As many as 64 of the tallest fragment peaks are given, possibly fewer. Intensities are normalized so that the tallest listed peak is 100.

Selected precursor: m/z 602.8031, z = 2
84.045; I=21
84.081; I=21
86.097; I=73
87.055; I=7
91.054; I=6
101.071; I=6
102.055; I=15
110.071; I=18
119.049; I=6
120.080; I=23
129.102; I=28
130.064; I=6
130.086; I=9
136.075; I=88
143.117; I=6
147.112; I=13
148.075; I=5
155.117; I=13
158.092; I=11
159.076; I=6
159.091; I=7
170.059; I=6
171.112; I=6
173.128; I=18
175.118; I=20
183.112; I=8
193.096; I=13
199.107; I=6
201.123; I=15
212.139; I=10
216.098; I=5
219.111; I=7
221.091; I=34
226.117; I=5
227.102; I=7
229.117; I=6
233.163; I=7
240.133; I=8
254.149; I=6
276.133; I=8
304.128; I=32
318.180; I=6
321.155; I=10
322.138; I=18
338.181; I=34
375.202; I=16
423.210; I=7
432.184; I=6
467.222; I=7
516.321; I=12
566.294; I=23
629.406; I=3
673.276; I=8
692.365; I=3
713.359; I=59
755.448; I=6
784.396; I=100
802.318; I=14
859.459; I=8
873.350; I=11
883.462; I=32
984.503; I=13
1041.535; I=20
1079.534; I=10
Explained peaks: {"y1": 175.118, "y2": 338.181, "y3": 467.222, "y4": 566.294, "y5": 713.359, "y6": 784.396, "y7": 883.462, "y8": 984.503, "y9": 1041.535, "b2": 221.091, "b3": 322.138, "y1-NH3": 158.092, "y2-NH3": 321.155, "b3-H2O": 304.128, "a2": 193.096, "int(VA-CO)": 143.117, "int(GT)": 159.076, "int(VA)": 171.112, "int(TV-CO)": 173.128, "int(TV-H2O)": 183.112, "int(TV)": 201.123, "int(AF)": 219.111, "int(VE)": 229.117, "int(VAF)": 318.180, "imm E-H2O": 84.045, "imm E": 102.055, "imm F": 120.080, "imm Y": 136.075}
Rank 1: YGTVAFVEYR (0.99)
Mods: none; From protein: NRCAM (MEDL_67310, A0A8S3VFB3); Taxon: Mytilus edulis; Residues the ladder does not order: none

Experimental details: Derived from Mytilus edulis. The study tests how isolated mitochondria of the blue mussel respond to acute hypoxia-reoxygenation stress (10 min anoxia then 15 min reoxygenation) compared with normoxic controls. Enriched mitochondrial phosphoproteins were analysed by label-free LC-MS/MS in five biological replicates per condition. The sample: material: digestive gland mitochondria; extract: phosphoprotein enrichment; treatment: hypoxia-reoxygenation (10 min anoxia, 15 min reoxygenation). enzyme=trypsin. Instrument for these spectra: Q Exactive.